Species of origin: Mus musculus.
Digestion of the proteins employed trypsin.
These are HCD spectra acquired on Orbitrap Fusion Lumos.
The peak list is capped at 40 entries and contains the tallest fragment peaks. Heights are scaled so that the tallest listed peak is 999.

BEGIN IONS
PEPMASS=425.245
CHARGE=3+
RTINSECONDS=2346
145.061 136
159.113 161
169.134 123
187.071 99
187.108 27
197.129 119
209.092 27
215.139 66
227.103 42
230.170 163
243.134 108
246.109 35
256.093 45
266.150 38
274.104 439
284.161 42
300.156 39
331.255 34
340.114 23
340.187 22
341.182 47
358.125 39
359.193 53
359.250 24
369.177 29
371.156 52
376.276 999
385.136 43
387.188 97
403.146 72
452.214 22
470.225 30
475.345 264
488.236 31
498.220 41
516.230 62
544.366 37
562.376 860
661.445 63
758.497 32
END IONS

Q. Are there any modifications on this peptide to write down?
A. Yes. To be listed: a TMT 6/10/11-plex tag on K10.

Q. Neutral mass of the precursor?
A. 1272.713 Da, obtained as 3 × (m/z − 1.00728).

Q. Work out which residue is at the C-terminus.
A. That is lysine (K).

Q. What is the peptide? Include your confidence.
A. {"SGEIEPVSVK[TMT6plex]": "99%"}

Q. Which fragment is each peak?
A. y1 376.276 | y3 562.376 | b3 274.104 | y2 475.345 | whole tag 230.170 | internal VS-CO 159.113 | b2 145.061 | internal PV-CO 169.134 | internal PV 197.129 | internal EI 243.134 | internal GE 187.071 | b4 387.188 | internal EI-CO 215.139 | y4 661.445 | b5 516.230 | a4 359.193 | b3-H2O 256.093 | internal PVS 284.161 | internal EP 227.103 | b5-H2O 498.220 | internal GEI 300.156 | internal PVS-H2O 266.150 | y3-H2O 544.366 | a3 246.109 | y5 758.497 | a5 488.236 | b4-H2O 369.177 | internal VS 187.108 | internal EP-H2O 209.092 | y1-NH3 359.250 | internal IEP 340.187

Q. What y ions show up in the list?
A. y1, y2, y3, y4 and y5.